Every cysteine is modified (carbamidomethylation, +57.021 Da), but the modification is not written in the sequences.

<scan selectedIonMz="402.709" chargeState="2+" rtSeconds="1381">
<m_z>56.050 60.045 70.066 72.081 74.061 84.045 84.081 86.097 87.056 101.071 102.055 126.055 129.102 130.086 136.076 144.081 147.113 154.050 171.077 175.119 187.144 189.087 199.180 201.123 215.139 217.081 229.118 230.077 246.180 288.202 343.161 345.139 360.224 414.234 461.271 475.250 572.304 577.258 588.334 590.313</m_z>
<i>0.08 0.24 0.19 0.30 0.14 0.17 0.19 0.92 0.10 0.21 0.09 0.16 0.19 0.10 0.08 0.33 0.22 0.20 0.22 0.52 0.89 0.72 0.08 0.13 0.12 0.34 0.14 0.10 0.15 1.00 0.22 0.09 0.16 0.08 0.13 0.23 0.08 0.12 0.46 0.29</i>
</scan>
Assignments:
| m/z | ion |
|---|---|
| 147.113 | y_1 |
| 246.180 | y_2 |
| 360.224 | y_3 |
| 475.250 | y_4 |
| 588.334 | y_5 |
| 217.081 | b_2 |
| 129.102 | y_1-H2O |
| 130.086 | y_1-NH3 |
| 60.045 | a_1 |
| 189.087 | a_2 |
| 343.161 | internal-IDN |
| 72.081 | imm V |
| 84.045 | imm E-H2O |
| 84.081 | imm K-NH3 |
| 86.097 | imm L/I |
| 87.056 | imm N |
| 102.055 | imm E |
Peptide: SEIDNVK [confident, 99%]
PTMs: none
Molecular formula: C33H57N9O14
Theoretical neutral mass: 803.4025 Da
Intensity explained: 47%
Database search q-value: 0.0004
Measured neutral mass: 803.403 Da

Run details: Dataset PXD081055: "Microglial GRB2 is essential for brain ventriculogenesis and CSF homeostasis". Sample origin: Mus musculus. The sample: material: whole brain; genotype: wild type (Grb2 fl/fl control). Cleavage enzyme: trypsin. The peptide ions were fragmented by HCD; the mass spectrometer was Q Exactive Plus.